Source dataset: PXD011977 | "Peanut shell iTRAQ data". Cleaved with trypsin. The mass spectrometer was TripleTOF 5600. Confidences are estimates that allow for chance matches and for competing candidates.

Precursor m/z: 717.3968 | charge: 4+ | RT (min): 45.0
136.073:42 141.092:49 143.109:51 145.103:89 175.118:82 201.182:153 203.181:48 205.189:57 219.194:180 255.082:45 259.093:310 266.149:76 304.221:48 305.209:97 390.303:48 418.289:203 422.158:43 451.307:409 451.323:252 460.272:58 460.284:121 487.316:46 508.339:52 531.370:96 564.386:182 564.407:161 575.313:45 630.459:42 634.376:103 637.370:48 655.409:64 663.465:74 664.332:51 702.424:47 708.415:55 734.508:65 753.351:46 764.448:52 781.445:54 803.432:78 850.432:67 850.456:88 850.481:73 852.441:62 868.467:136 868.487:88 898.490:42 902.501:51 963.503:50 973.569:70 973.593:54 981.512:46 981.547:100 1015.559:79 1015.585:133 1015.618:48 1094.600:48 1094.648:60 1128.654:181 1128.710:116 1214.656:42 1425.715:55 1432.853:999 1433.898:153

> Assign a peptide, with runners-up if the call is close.
(+304.21)-LSEFSIINQDPPALSSEAVIK(+304.21)
Certainty: confident

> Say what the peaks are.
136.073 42 unassigned
141.092 49 unassigned
143.109 51 unassigned
145.103 89 unassigned
175.118 82 unassigned
201.182 153 unassigned
203.181 48 unassigned
205.189 57 unassigned
219.194 180 unassigned
255.082 45 unassigned
259.093 310 unassigned
266.149 76 int. PPA
304.221 48 unassigned
305.209 97 unassigned
390.303 48 a1
418.289 203 b1
422.158 43 unassigned
451.307 409 unassigned
451.323 252 y1
460.272 58 unassigned
460.284 121 unassigned
487.316 46 b2-H2O
508.339 52 unassigned
531.370 96 unassigned
564.386 182 unassigned
564.407 161 y2
575.313 45 unassigned
630.459 42 unassigned
634.376 103 b3
637.370 48 unassigned
655.409 64 unassigned
663.465 74 y3
664.332 51 unassigned
702.424 47 unassigned
708.415 55 y11 2+
734.508 65 y4
753.351 46 unassigned
764.448 52 unassigned
781.445 54 b4
803.432 78 unassigned
850.432 67 unassigned
850.456 88 b5-H2O
850.481 73 unassigned
852.441 62 unassigned
868.467 136 b5
868.487 88 unassigned
898.490 42 unassigned
902.501 51 unassigned
963.503 50 unassigned
973.569 70 unassigned
973.593 54 unassigned
981.512 46 unassigned
981.547 100 b6
1015.559 79 unassigned
1015.585 133 unassigned
1015.618 48 unassigned
1094.600 48 unassigned
1094.648 60 b7
1128.654 181 unassigned
1128.710 116 unassigned
1214.656 42 unassigned
1425.715 55 unassigned
1432.853 999 unassigned
1433.898 153 unassigned
Another precursor seems to contribute: (+304.21)-LLVVEDLTAR (2+), giving 175.118 -> y1; 575.313 -> y5; 902.501 -> y8; 973.593 -> b6; 1015.585 -> y9